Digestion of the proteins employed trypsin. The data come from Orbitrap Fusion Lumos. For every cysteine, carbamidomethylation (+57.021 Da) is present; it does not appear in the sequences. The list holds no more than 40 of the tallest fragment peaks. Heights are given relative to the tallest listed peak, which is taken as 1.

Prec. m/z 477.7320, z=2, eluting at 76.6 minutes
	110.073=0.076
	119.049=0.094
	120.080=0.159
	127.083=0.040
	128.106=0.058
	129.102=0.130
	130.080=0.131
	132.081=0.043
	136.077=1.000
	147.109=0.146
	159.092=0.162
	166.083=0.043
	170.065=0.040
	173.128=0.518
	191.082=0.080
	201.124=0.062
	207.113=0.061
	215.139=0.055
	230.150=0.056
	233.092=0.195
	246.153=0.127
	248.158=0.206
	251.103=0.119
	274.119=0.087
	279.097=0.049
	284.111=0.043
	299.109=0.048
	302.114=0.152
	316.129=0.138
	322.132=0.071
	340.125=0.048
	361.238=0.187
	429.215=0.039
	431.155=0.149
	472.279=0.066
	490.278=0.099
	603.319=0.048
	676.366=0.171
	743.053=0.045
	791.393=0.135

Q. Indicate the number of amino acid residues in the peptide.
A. The peptide has 7 residues.

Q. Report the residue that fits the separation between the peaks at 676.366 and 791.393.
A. Gap of 115.027 observed, consistent with residue mass 115.027 for aspartate (D).

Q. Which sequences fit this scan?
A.
1. YDWELTK [0.98]

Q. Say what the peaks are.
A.
- imm Y, 136.077
- y2, 248.158
- y3, 361.238
- y5, 676.366
- imm W, 159.092
- internal DW, 302.114
- internal DWE, 431.155
- y1, 147.109
- internal WE, 316.129
- y6, 791.393
- y1-H2O, 129.102
- a2, 251.103
- y4, 490.278
- internal DW-CO, 274.119
- y4-H2O, 472.279
- y2-H2O, 230.150
- internal LT, 215.139
- b2, 279.097